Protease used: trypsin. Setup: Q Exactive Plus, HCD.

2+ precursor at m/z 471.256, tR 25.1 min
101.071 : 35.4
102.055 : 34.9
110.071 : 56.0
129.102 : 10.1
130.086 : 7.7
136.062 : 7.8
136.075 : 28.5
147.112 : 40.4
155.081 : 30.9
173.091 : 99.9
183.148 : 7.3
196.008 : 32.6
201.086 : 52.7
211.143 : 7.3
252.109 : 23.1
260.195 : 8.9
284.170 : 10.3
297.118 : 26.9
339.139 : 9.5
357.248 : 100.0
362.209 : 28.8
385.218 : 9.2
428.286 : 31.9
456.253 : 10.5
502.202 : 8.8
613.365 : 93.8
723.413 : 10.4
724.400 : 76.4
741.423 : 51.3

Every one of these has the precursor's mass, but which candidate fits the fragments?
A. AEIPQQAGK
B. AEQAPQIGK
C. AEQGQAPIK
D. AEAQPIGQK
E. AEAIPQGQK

Pick C, AEQGQAPIK. Counting the matched b and y ions gives 3 for A, 4 for B, 7 for C, 3 for D and 3 for E.

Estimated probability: 0.99
Fragment ions:
357.248 → y3
173.091 → a2
613.365 → y6
724.400 → y7-NH3
201.086 → b2
741.423 → y7
147.112 → y1
101.071 → Q immonium
102.055 → E immonium
428.286 → y4
129.102 → y1-H2O
260.195 → y2
130.086 → y1-NH3
183.148 → internal-PI-CO
211.143 → internal-PI